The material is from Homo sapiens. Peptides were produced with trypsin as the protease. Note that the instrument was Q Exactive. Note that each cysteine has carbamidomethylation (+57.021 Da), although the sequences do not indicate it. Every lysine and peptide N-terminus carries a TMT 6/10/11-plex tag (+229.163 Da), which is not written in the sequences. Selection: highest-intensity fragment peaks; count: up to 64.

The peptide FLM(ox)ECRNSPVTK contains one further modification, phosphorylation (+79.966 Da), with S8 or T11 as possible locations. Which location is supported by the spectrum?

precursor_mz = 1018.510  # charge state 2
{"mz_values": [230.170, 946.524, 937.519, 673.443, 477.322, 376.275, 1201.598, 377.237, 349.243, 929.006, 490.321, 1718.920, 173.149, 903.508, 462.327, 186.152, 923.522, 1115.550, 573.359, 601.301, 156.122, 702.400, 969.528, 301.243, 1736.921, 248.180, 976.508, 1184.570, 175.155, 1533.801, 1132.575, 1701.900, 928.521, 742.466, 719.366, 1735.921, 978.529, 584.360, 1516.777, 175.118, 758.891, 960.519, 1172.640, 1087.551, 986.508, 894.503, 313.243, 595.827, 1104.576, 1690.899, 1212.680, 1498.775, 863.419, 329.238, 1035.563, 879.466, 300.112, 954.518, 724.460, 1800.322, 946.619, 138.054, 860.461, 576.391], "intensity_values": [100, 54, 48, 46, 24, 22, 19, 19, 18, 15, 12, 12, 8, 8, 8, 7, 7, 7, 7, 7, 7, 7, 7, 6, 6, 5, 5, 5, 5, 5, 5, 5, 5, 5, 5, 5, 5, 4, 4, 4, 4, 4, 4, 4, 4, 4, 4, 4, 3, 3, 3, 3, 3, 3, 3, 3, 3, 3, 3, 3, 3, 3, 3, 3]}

Result: site S8, FLM(ox)ECRNS(ph)PVTK. For y2 at 477.322, y3 at 576.391 and y4 at 673.443, S8 gives a match and placement on T11 gives none.

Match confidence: 99%
Marked peaks: 230.170 cleaved tag | 349.243 a1 | 376.275 y1 | 377.237 b1 | 462.327 a2 | 477.322 y2 | 490.321 b2 | 573.359 b3-CH4SO | 576.391 y3 | 673.443 y4 | 702.400 b4-CH4SO | 742.466 y5-H3PO4 | 986.508 precursor-CH4SO(2+) | 1132.575 b7-CH4SO | 1172.640 y8-H3PO4